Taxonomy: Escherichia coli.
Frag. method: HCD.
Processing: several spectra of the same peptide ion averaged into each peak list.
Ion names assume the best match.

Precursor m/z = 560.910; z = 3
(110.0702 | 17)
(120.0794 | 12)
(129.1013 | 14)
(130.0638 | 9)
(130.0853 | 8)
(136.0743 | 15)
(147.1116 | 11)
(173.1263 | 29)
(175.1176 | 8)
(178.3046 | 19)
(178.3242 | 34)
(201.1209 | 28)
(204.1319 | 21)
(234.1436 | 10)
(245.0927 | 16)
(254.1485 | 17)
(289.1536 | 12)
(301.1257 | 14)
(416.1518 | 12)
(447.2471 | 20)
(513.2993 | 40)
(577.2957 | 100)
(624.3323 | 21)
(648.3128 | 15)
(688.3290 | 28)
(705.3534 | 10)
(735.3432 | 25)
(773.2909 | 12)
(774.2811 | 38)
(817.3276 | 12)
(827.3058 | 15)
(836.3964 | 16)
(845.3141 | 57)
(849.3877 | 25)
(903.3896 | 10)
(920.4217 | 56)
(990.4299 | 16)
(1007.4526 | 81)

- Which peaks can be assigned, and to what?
  y1+ +K 147.1116
y2+ +S 234.1436
y5+ +PM[Oxidation]V 577.2957
y5++ 289.1536
y6+ +Q 705.3534
y7+ +M 836.3964
b2+ +HY 301.1257
b3+ +D 416.1518
b6+ +WN[Deamidated]G 774.2811
b7+ +A 845.3141
y1-H2O+ 129.1013
y1-NH3+ 130.0853
y5-CH4SO+ 513.2993
y6-NH3+ 688.3290
b7-H2O+ 827.3058
a7+ 817.3276
internal PM[Oxidation] 245.0927
immonium H 110.0702
immonium Y 136.0743

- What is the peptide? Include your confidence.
  HYDWN[Deamidated]GAMQPM[Oxidation]VSK
Confidence: 99%
Competing matches: nothing close

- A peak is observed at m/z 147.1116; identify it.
  The peak at m/z 147.1116 is the ion y1+, which here means the last residue (K), charge 1+.

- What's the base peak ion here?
  The ion at m/z 577.2957 is y5+, corresponding to the last 5 residues (PMVSK), charge 1+.

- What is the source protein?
  Penicillin-binding protein activator LpoB (lpoB, P0AB38), residues 77 to 90.